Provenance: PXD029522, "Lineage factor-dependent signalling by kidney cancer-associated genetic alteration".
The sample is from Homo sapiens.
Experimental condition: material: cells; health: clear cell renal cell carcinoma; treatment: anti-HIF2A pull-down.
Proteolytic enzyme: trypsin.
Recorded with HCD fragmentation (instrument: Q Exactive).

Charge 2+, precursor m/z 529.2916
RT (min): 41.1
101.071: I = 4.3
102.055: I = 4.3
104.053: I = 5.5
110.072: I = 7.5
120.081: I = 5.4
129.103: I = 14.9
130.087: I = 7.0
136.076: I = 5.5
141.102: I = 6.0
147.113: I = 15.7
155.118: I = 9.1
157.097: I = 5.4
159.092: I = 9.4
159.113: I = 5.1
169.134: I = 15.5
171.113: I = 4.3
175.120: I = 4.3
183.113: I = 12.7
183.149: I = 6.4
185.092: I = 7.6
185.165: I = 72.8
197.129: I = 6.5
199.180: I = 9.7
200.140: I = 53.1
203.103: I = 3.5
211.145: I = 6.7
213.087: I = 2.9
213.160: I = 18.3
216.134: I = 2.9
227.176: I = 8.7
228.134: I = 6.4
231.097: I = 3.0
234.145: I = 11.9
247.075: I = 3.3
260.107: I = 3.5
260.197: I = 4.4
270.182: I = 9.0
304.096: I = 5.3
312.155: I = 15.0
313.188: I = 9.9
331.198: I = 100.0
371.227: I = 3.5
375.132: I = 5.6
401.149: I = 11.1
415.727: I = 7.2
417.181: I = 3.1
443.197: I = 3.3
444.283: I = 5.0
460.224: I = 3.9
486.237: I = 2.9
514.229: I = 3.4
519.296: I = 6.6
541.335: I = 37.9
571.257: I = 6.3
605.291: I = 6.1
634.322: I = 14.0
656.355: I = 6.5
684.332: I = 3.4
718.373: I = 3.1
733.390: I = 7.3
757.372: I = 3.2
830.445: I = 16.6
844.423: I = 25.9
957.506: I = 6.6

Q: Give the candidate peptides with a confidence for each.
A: NLPVDMQLK 0.98

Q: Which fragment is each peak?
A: [(147.113, "y1"), (260.197, "y2"), (519.296, "y4"), (634.322, "y5"), (733.390, "y6"), (830.445, "y7"), (415.727, "y7++"), (228.134, "b2"), (129.103, "y1-H2O"), (130.087, "y1-NH3"), (371.227, "y3-NH3"), (200.140, "a2"), (312.155, "PVD internal"), (375.132, "DMQ internal"), (443.197, "PVDM internal"), (571.257, "PVDMQ internal"), (101.071, "imm Q"), (104.053, "imm M")]

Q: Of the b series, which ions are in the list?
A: b2.

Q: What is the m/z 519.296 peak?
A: That peak, m/z 519.296, is y4: the last 4 residues (MQLK), charge 1+.

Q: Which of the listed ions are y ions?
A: y1, y2, y4, y5, y6 and y7.